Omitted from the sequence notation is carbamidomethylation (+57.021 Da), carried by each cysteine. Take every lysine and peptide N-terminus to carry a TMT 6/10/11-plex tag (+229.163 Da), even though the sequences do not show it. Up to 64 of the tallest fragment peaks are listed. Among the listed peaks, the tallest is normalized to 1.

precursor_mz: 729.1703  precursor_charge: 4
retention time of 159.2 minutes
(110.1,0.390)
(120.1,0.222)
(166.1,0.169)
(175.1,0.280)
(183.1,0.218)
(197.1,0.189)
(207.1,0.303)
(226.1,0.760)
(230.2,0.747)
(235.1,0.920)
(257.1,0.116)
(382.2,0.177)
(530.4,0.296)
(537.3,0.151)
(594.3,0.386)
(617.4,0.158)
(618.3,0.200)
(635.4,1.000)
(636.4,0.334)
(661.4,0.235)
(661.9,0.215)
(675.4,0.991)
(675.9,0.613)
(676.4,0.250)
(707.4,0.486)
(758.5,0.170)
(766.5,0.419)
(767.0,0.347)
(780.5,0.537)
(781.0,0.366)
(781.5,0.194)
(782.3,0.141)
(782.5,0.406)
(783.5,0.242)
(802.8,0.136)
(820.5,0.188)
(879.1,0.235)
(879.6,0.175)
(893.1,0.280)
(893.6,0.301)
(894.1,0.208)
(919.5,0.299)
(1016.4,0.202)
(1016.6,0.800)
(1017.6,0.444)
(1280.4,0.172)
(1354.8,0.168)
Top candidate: CFGILTAKPIPQIPHFPVYTR
P(correct): 0.99
Alternatives: nothing close
Modifications: only the fixed ones
Intensity explained: 49%
Species: Mus musculus
Precursor neutral mass: 2912.652 Da
Explained peaks:
(110.1,0.390) <immonium H>
(120.1,0.222) <immonium F>
(166.1,0.169) <n/a>
(175.1,0.280) <y1>
(183.1,0.218) <n/a>
(197.1,0.189) <n/a>
(207.1,0.303) <n/a>
(226.1,0.760) <n/a>
(230.2,0.747) <n/a>
(235.1,0.920) <n/a>
(257.1,0.116) <n/a>
(382.2,0.177) <n/a>
(530.4,0.296) <n/a>
(537.3,0.151) <b2>
(594.3,0.386) <b3>
(617.4,0.158) <y5-H2O>
(618.3,0.200) <y5-NH3>
(635.4,1.000) <y5>
(636.4,0.334) <y5 M+1>
(661.4,0.235) <n/a>
(661.9,0.215) <n/a>
(675.4,0.991) <b8++>
(675.9,0.613) <n/a>
(676.4,0.250) <n/a>
(707.4,0.486) <b4>
(758.5,0.170) <n/a>
(766.5,0.419) <n/a>
(767.0,0.347) <n/a>
(780.5,0.537) <b10++>
(781.0,0.366) <n/a>
(781.5,0.194) <n/a>
(782.3,0.141) <n/a>
(782.5,0.406) <y6>
(783.5,0.242) <y6 M+1>
(802.8,0.136) <n/a>
(820.5,0.188) <b5>
(879.1,0.235) <n/a>
(879.6,0.175) <n/a>
(893.1,0.280) <b12++>
(893.6,0.301) <n/a>
(894.1,0.208) <n/a>
(919.5,0.299) <y7>
(1016.4,0.202) <n/a>
(1016.6,0.800) <y8>
(1017.6,0.444) <y8 M+1>
(1280.4,0.172) <n/a>
(1354.8,0.168) <y11>

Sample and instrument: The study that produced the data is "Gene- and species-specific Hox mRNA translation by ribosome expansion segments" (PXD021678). The biological material was derived from Mus musculus. Protease for the digest: trypsin. Acquisition: HCD on LTQ Orbitrap Elite. The fragment scans are low resolution (about ±0.5 m/z).